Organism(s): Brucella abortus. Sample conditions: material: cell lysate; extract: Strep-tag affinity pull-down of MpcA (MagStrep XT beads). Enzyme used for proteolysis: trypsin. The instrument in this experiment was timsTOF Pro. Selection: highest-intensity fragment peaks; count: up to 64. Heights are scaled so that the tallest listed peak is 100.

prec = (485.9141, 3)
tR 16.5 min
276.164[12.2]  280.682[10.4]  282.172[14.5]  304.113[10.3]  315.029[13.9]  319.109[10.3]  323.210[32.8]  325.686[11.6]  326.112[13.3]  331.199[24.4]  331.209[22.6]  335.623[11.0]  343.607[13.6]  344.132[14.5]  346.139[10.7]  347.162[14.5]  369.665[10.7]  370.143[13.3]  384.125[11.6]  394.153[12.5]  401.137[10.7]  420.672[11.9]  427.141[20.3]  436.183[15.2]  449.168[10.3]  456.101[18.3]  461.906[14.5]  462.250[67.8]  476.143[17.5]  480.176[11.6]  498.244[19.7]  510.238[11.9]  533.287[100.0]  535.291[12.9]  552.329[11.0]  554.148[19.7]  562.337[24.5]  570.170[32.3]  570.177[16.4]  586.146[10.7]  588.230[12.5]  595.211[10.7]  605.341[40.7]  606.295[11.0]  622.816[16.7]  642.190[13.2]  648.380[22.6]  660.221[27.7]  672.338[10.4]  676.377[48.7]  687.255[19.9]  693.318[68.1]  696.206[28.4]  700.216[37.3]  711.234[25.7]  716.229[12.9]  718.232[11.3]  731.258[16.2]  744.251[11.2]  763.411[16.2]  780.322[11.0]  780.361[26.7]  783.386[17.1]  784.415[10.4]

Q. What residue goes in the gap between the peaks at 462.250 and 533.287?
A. Subtraction gives 71.037, which matches the residue mass of alanine (A) (71.037).

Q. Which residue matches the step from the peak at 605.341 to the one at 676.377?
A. For a gap of 71.036, the match is alanine (A), with residue mass 71.037.

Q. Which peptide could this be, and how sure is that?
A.
* GGPPKPAASC(+57.02)AMGVR	99%

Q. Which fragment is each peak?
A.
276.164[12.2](none)  280.682[10.4](none)  282.172[14.5](none)  304.113[10.3](none)  315.029[13.9](none)  319.109[10.3](internal-ASC(+57.02))  323.210[32.8](internal-PPK)  325.686[11.6](none)  326.112[13.3](none)  331.199[24.4](none)  331.209[22.6](y3)  335.623[11.0](none)  343.607[13.6](none)  344.132[14.5](none)  346.139[10.7](none)  347.162[14.5](y6^2)  369.665[10.7](none)  370.143[13.3](none)  384.125[11.6](none)  394.153[12.5](none)  401.137[10.7](none)  420.672[11.9](none)  427.141[20.3](none)  436.183[15.2](none)  449.168[10.3](none)  456.101[18.3](none)  461.906[14.5](none)  462.250[67.8](y4)  476.143[17.5](none)  480.176[11.6](none)  498.244[19.7](none)  510.238[11.9](y10^2)  533.287[100.0](y5)  535.291[12.9](none)  552.329[11.0](none)  554.148[19.7](none)  562.337[24.5](internal-PPKPAA)  570.170[32.3](none)  570.177[16.4](none)  586.146[10.7](none)  588.230[12.5](none)  595.211[10.7](none)  605.341[40.7](b7)  606.295[11.0](none)  622.816[16.7](y12^2)  642.190[13.2](none)  648.380[22.6](a8)  660.221[27.7](none)  672.338[10.4](none)  676.377[48.7](b8)  687.255[19.9](none)  693.318[68.1](y6)  696.206[28.4](none)  700.216[37.3](none)  711.234[25.7](none)  716.229[12.9](none)  718.232[11.3](none)  731.258[16.2](none)  744.251[11.2](none)  763.411[16.2](b9)  780.322[11.0](none)  780.361[26.7](none)  783.386[17.1](none)  784.415[10.4](none)

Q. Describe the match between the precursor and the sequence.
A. Computed m/z 485.9114, giving +5.6 ppm error.